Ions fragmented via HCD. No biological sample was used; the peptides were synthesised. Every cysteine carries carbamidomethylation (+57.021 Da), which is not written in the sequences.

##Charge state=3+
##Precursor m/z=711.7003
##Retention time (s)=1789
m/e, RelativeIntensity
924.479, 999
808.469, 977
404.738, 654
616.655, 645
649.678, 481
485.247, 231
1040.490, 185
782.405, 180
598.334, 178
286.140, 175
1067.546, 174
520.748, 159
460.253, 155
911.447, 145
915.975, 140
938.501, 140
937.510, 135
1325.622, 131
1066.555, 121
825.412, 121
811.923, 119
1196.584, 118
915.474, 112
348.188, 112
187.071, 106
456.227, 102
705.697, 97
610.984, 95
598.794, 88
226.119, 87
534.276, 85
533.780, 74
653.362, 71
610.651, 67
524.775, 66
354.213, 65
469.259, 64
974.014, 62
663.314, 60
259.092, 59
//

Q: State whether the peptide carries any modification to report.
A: No modifications to list.

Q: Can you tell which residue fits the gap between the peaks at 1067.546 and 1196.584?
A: For a gap of 129.038, the match is glutamate (E), with residue mass 129.043.

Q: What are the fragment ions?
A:
y3 +NSK	348.188
y4 +H	485.247
y5 +L	598.334
y7 +PL	808.469
y7²⁺	404.738
y8 +E	937.510
y8²⁺	469.259
y9 +E	1066.555
y9²⁺	533.780
y14²⁺	811.923
y16²⁺ +PQ	924.479
y16³⁺	616.655
y17²⁺ +V	974.014
y17³⁺	649.678
b2 +AD	187.071
b3 +V	286.140
b8	825.412
b9 +L	938.501
b10 +E	1067.546
b10²⁺	534.276
b11 +E	1196.584
b11²⁺	598.794
b12 +E	1325.622
b12²⁺	663.314
y8-H2O²⁺	460.253
y9-H2O²⁺	524.775
y16-H2O²⁺	915.474
p-H2O³⁺	705.697
int PQ	226.119
int EE	259.092
int PQK	354.213
int PQKADL	653.362
y16-H2O²⁺ M+1	915.975

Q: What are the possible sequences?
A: ADVPQKADLEEEPLLHNSK
Assignment confidence: almost certain, 99%